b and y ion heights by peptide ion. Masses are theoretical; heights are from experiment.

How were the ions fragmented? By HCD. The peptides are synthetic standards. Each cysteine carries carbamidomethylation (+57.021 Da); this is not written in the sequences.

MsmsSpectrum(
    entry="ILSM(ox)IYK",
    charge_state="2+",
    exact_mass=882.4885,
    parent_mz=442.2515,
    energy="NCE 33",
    Mz=np.array([147.1128,227.1754,314.2074,570.2956,657.3276,770.4117]),
    ab=np.array([38,38,2,16,100,22]),
    assignment=["y1","b2","b3","y4","y5","y6"]
)

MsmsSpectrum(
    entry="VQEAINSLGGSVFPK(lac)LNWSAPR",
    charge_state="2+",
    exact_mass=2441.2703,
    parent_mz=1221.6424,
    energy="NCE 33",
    Mz=np.array([175.1190,228.1343,272.1717,343.2088,357.1768,428.2140,430.2408,541.2980,616.3202,730.3631,742.3730,843.4471,855.4570,1140.6160,1287.6844,1386.7528,1473.7849,1530.8064,1587.8278,1700.9119,1787.9438,1901.9868]),
    ab=np.array([14,51,35,13,37,47,16,10,17,36,10,18,5,100,47,10,11,19,57,6,7,9]),
    assignment=["y1","b2","y2","y3","b3","b4","y4","b5","y5","y6","b7","y7","b8","y9","y10","y11","y12","y13","y14","y15","y16","y17"]
)

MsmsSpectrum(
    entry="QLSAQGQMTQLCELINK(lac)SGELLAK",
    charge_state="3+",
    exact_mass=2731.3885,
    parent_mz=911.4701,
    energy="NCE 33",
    Mz=np.array([147.1128,218.1499,242.1499,329.1819,331.2340,400.2191,444.3181,528.2776,573.3607,585.2991,630.3821,713.3577,717.4141,844.3982,917.5302,945.4459,1031.5731,1073.5044,1144.6572,1186.5885,1246.1301,1257.7413,1386.7838]),
    ab=np.array([76,61,44,18,38,21,32,19,10,22,46,15,90,22,35,26,100,24,49,19,9,21,12]),
    assignment=["y1","y2","b2","b3","y3","b4","y4","b5","y5","b6","y6","b7","y7","b8","y8","b9","y9","b10","y10","b11","y22^2+","y11","y12"]
)

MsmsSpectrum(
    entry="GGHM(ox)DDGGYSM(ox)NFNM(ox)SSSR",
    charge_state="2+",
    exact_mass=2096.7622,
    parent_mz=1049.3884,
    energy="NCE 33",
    Mz=np.array([175.1190,252.1091,262.1510,349.1830,399.1445,436.2150,514.1714,583.2504,629.1984,686.2198,697.2933,743.2413,844.3618,906.3047,958.4047,992.3669,993.3367,1105.4401,1140.3721,1192.4722,1355.5355,1412.5569,1469.5784,1584.6053,1699.6323]),
    ab=np.array([14,100,10,16,21,23,13,8,21,4,14,7,8,7,11,1,4,4,1,9,4,2,7,4,4]),
    assignment=["y1","b3","y2","y3","b4","y4","b5","y5","b6","b7","y6","b8","y7","b9","y8","y17^2+","b10","y9","b11","y10","y11","y12","y13","y14","y15"]
)

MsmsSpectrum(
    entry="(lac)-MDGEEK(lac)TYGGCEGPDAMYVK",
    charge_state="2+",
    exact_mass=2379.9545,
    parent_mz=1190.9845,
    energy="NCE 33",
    Mz=np.array([147.1128,409.2445,540.2850,611.3221,880.4233]),
    ab=np.array([61,69,56,61,100]),
    assignment=["y1","y3","y4","y5","y8"]
)

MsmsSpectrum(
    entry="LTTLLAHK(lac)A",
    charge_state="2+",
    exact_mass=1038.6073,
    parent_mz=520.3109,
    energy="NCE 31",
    Mz=np.array([215.1390,290.1711,316.1867,362.7213,413.2451,427.2299,429.2708,463.7689,498.2671,542.3548,611.3511,724.4352,825.4828,926.5306]),
    ab=np.array([97,64,48,6,14,79,15,14,87,5,83,38,100,41]),
    assignment=["b2","y2","b3","y6^2+","y7^2+","y3","b4","y8^2+","y4","b5","y5","y6","y7","y8"]
)